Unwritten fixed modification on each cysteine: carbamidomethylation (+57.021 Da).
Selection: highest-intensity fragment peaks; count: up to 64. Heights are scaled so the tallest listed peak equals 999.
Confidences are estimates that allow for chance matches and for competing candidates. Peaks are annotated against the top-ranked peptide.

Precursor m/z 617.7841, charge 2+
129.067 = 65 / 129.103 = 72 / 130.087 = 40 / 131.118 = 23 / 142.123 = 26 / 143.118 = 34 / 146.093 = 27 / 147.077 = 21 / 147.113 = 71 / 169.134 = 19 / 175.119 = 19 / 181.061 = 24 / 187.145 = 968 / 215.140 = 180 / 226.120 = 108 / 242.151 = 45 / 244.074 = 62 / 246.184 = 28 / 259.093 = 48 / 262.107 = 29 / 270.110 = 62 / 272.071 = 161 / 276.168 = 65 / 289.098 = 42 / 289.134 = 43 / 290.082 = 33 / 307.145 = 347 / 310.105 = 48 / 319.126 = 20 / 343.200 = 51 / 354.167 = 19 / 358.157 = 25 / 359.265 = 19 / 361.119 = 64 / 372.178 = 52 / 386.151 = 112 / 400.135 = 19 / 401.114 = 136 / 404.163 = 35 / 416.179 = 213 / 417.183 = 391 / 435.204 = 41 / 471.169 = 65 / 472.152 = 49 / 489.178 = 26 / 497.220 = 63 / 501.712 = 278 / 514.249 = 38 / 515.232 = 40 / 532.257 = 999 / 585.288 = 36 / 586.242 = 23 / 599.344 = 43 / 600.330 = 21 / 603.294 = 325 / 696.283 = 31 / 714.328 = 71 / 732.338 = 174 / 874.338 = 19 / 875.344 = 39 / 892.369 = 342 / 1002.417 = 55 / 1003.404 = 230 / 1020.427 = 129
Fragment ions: y1-H2O+ = 129.10, y1-NH3+ = 130.09, y1+ = 147.11, a2+ = 187.15, b2+ = 215.14, PQ internal = 226.12, LQ internal = 242.15, CE-H2O internal = 272.07, QC internal = 289.10, y2-H2O+ = 289.13, CE internal = 290.08, y2+ = 307.15, b3+ = 343.20, y6-NH3++ = 358.16, CEA internal = 361.12, PQC internal = 386.15, y3+ = 435.20, QCEA internal = 489.18, y8-H2O++ = 501.71, y4-H2O+ = 514.25, y4-NH3+ = 515.23, y4+ = 532.26, y5+ = 603.29, y6-H2O+ = 714.33, y6+ = 732.34, y7-NH3+ = 875.34, y7+ = 892.37, y8-H2O+ = 1002.42, y8-NH3+ = 1003.40, y8+ = 1020.43
Peptide: TLQCEAPQCK 0.99
Modified residues: only the fixed ones; Elemental formula: C49H83N15O18S2; Bond coverage: 8 of 9; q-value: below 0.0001; Measured neutral mass: 1233.554 Da; Residues whose order the peaks leave open: T1-L2

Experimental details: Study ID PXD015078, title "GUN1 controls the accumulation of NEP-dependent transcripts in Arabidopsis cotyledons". Species: Arabidopsis thaliana. Sample conditions: strain: Col-0; genotype: wild type; material: seedlings (cotyledons); treatment: none (no lincomycin); time: 6 days after sowing; extract: soluble protein fraction. enzyme=trypsin. MS used: Q Exactive.